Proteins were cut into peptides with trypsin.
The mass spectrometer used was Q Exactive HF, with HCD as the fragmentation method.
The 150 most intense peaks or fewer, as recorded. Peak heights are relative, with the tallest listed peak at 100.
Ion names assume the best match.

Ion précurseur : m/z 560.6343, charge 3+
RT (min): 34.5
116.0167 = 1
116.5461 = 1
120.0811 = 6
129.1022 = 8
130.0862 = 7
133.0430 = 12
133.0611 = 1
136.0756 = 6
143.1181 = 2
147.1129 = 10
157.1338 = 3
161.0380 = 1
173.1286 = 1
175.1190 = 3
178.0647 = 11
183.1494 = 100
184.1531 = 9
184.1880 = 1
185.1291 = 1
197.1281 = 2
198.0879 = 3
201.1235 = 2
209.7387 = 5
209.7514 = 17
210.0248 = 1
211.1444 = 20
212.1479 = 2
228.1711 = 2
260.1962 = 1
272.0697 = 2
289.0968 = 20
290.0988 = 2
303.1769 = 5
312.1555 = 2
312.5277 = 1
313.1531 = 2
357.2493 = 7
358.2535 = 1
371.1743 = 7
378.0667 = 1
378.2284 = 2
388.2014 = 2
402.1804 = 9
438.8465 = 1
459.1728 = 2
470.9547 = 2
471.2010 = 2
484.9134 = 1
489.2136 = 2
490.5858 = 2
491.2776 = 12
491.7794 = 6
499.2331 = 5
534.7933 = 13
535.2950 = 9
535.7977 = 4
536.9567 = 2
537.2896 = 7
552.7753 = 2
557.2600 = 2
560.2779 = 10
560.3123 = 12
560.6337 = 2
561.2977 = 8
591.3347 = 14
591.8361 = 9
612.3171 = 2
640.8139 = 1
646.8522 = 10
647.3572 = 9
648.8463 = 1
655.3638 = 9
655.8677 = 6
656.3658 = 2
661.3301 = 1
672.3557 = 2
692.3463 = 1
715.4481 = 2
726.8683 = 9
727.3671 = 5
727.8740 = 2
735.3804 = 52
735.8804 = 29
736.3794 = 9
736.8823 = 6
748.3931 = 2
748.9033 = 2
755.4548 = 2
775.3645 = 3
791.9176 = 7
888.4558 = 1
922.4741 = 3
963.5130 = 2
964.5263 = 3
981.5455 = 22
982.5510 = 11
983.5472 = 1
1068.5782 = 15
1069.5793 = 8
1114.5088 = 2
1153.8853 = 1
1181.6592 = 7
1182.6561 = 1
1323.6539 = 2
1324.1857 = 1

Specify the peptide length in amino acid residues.
14 residues in total.

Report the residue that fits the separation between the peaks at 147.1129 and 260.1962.
The residue mass of leucine or isoleucine (L/I) is 113.0841, which matches the gap of 113.0833.

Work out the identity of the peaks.
147.1129	y1 +K
260.1962	y2 +L
357.2493	y3 +P
755.4548	y6 +NRQ
378.2284	y6++
981.5455	y8 +PE
491.2776	y8++
1068.5782	y9 +S
534.7933	y9++
1181.6592	y10 +L
591.3347	y10++
655.3638	y11++ +Q
735.3804	y12++ +C[Carbamidomethyl]
490.5858	y12+++
791.9176	y13++ +L
211.1444	b2 +[Delta:H(2)C(2)]-AL
371.1743	b3 +C[Carbamidomethyl]
499.2331	b4 +Q
612.3171	b5 +L
1323.6539	b11
129.1022	y1-H2O
130.0862	y1-NH3
964.5263	y8-NH3
646.8522	y11-NH3++
726.8683	y12-NH3++
183.1494	a2
560.6337	parent+++
173.1286	int(LS-CO)
201.1235	int(LS)
289.0968	int(C[Carbamidomethyl]Q)
402.1804	int(LC[Carbamidomethyl]Q)
489.2136	int(C[Carbamidomethyl]QLS)
133.0430	immonium C(cam)
184.1531	a2 isotope
212.1479	b2 isotope
290.0988	int(C[Carbamidomethyl]Q) isotope
358.2535	y3 isotope
491.7794	y8++ isotope
535.2950	y9++ isotope
535.7977	y9++ 2nd isotope
591.8361	y10++ isotope
647.3572	y11-NH3++ isotope
655.8677	y11++ isotope
656.3658	y11++ 2nd isotope
727.3671	y12-NH3++ isotope
727.8740	y12-NH3++ 2nd isotope
735.8804	y12++ isotope
736.3794	y12++ 2nd isotope
736.8823	y12++ 3rd isotope
982.5510	y8 isotope
983.5472	y8 2nd isotope
1069.5793	y9 isotope
1182.6561	y10 isotope

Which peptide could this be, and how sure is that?
[Delta:H(2)C(2)]-ALC[Carbamidomethyl]QLSPENRQPLK 85%